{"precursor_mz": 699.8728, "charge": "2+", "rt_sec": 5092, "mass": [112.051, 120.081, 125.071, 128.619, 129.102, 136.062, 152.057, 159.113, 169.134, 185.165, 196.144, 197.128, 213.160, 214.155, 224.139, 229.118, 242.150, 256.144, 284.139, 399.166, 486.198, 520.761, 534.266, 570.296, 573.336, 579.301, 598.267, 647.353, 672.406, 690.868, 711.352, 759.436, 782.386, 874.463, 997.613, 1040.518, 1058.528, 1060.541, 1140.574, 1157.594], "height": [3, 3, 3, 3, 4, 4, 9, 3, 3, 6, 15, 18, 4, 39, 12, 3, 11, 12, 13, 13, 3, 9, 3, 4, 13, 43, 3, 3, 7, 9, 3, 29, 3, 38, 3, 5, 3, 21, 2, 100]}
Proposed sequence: QLPWDSVGRLEV
Probability correct: 0.99
Next best: none
Molecular formula: C63H99N17O19
Error: +0.5 ppm
Matched intensity: 77%
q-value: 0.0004
Protein match: Hydroxymethylglutaryl-CoA synthase, mitochondrial (HMGCS2, P54868)
Residues: 118-129
Protein's organism: Homo sapiens
Measured neutral mass: 1397.731 Da
Stretches of unproven order: Q1-L2, G8-V12
Peaks accounted for: 573.336 (y5), 672.406 (y6), 759.436 (y7), 874.463 (y8), 1060.541 (y9), 1157.594 (y10), 579.301 (y10(2+)), 242.150 (b2), 229.118 (y2-H2O), 1140.574 (y10-NH3), 570.296 (y10-H2O(2+)), 224.139 (b2-H2O), 214.155 (a2), 690.868 (p-H2O(2+)), 256.144 (internal PW-CO), 284.139 (internal PW), 399.166 (internal PWD), 486.198 (internal PWDS)

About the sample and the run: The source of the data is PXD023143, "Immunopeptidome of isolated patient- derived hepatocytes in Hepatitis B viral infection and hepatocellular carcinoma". The specimen is from Homo sapiens. Sample details: extract: HLA-I bound peptides (immunoprecipitation). Take into account that no protease digestion was applied to these peptides. Instrument and fragmentation method: Orbitrap Fusion Lumos, HCD.